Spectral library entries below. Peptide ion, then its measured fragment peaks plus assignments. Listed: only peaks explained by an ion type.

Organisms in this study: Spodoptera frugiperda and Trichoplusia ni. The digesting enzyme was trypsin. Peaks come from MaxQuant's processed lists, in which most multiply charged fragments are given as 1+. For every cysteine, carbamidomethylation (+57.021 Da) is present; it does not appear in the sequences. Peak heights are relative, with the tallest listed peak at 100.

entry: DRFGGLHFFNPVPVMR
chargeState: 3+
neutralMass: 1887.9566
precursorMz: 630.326
x: [120.081,169.134,175.119,197.129,349.705,485.259,502.281,618.337,646.330,698.404,755.395,783.389,795.419,812.445,902.465,930.460,959.514,1077.533,1106.583,1191.570,1288.630,1888.968]
int: [12,3,8,3,2,3,37,12,53,66,41,100,3,35,7,34,48,16,14,36,7,22]
annotation: ["imm. F","PV-CO internal","y1","PV internal","y6²⁺","y4-NH3","y4","a6","b6","y6","a7","b7","y7-NH3","y7","a8","b8","y8","b9","y9","b10","b11","parent"]
Posterior probability: 99%